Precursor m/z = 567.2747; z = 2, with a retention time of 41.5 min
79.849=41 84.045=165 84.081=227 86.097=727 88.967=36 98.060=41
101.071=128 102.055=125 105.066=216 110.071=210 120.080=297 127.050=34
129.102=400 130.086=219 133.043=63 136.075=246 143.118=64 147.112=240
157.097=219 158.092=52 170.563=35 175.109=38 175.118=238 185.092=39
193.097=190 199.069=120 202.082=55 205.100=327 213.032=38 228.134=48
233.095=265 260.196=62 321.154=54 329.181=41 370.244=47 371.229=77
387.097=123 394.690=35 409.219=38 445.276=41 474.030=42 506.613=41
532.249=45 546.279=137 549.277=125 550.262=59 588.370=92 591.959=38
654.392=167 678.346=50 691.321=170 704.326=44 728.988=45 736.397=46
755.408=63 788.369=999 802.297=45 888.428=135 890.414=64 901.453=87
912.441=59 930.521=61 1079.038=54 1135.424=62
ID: TMLPGC[Carbamidomethyl]GLER
Match probability: 90%
Modified residues: carbamidomethylation on C6 | Calculated mass: 1132.5369 Da | Precursor error: -1.8 ppm | Intensity explained: 39% | Cleavages seen: 4 of 9 | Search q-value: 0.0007 | From protein: Cysteine-rich protein 1 (A0A5K4F9B5) | Taxon: Schistosoma mansoni | Measured neutral mass: 1132.535 Da | Stretches of unproven order: T1-M2, G5-E9
Ion assignments: 788.369 [y7], 86.097 [Imm-L/I], 205.100 [a2], 233.095 [b2], 175.118 [y1], 691.321 [y6], 84.045 [Imm-E-H2O], 102.055 [Imm-E], 901.453 [y8], 133.043 [Imm-C(cam)], 158.092 [y1-NH3], 394.690 [y7^2+]

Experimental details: Sample organism: Schistosoma mansoni. Conditions of this sample: material: esophageal fragment of adult worm; time: adult, 45 days after mouse infection. Digest: trypsin. Analysis was carried out on Q Exactive HF.